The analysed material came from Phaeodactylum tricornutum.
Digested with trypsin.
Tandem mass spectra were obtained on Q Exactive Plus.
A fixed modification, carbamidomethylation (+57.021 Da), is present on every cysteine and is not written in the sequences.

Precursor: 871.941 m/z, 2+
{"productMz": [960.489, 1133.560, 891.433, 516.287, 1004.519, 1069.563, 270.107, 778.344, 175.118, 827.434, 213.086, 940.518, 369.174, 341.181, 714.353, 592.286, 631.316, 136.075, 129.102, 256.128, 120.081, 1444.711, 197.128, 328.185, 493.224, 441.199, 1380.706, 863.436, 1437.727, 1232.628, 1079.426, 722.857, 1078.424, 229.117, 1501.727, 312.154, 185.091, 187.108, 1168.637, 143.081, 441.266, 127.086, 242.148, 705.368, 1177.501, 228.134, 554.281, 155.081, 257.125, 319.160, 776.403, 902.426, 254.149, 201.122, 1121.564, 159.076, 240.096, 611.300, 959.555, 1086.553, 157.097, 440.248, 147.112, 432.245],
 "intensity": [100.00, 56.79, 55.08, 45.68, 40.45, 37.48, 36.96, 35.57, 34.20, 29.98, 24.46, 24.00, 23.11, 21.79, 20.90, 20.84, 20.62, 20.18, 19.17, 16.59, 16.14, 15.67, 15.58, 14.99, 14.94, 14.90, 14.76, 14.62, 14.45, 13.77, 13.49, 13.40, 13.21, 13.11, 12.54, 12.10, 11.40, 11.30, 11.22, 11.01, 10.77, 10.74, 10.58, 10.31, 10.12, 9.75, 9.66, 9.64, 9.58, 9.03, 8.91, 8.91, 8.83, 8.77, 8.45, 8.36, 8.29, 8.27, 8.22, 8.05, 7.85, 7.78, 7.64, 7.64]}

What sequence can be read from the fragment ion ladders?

With m/z 871.941 and charge 2+, the precursor has a neutral mass of 1741.867 Da.

The y ladder begins at 19.018 (water plus a proton) and is read from the C-terminus:
y1 175.118: +156.100 = R
y 516.287: +341.169 = an open gap
y 631.316: +115.029 = D
y 778.344: +147.028 = M(+15.99)
y 891.433: +113.089 = L/I
y 1004.519: +113.086 = L/I
y 1133.560: +129.041 = E
y 1232.628: +99.068 = V
y 1444.711: +212.083 = perhaps D + P (order unknown)
y 1501.727: +57.016 = G
Gap between the last y ion and the whole peptide (MH+): 241.15 = perhaps L/I + Q (order unknown)

With a proton (1.007) as the starting point, the b ladder from the N-terminus reads:
b2 143.081: +142.074 = perhaps A + A
b3 242.148: +99.067 = V

These steps get as far as (142.074 Da)VG(212.083 Da)VELLM(+15.99)D(341.169 Da)R, leaving the gaps open. Each L may be isoleucine.

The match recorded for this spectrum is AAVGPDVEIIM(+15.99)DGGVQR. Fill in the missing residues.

AA accounts for the 142.074 gap (calc. 142.074).
PD accounts for the 212.083 gap (calc. 212.080).
GGVQ accounts for the 341.169 gap (calc. 341.170).
Peptide mass: 1741.867 Da (calculated).

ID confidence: 0.99
Ions assigned: b2 (143.081) | y1 (175.118) | internal-AVG (228.134) | b3 (242.148) | internal-VGP (254.149) | internal-GPD (270.107) | internal-PDV (312.154) | internal-VGPD (369.174) | internal-PDVE (441.199) | y5 (516.287) | internal-PDVEI (554.281) | y6 (631.316) | y7-CH4SO (714.353) | y13^2 (722.857) | y7 (778.344) | y8-CH4SO (827.434) | y8 (891.433) | y9-CH4SO (940.518) | y9 (1004.519) | y10-CH4SO (1069.563) | y10 (1133.560) | y11 (1232.628) | y13-CH4SO (1380.706) | y14-CH4SO (1437.727) | y13 (1444.711) | y14 (1501.727)